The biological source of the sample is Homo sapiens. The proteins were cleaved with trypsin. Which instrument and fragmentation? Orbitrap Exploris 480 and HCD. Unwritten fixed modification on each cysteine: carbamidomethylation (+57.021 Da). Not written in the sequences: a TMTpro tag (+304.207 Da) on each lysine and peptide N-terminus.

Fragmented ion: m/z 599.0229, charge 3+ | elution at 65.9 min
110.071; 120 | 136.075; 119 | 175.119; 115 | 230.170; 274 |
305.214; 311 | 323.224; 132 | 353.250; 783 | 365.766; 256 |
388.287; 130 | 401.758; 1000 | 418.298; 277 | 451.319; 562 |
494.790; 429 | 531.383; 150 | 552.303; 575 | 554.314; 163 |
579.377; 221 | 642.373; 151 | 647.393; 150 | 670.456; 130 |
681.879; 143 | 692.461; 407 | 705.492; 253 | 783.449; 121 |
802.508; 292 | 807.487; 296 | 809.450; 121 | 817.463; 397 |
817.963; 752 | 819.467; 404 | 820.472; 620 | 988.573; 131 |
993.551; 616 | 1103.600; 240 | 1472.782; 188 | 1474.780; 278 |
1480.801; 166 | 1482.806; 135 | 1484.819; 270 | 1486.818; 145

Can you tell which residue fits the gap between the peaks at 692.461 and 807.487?
With a residue mass of 115.027, aspartate (D) matches the gap of 115.026.

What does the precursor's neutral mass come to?
By the relation M = (m/z − 1.00728) × 3, M is 1794.047 Da.

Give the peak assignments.
401.76 (b4^2) | 993.55 (y6) | 552.30 (b7^2) | 451.32 (y1) | 494.79 (b6^2) | 692.46 (y3) | 305.21 (intact tag) | 807.49 (y4) | 802.51 (b4) | 418.30 (b1) | 1103.60 (b7) | 579.38 (y2) | 531.38 (b2) | 988.57 (b6) | 670.46 (b3-NH3)

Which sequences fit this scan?
1. LLRDADDLQK | 0.99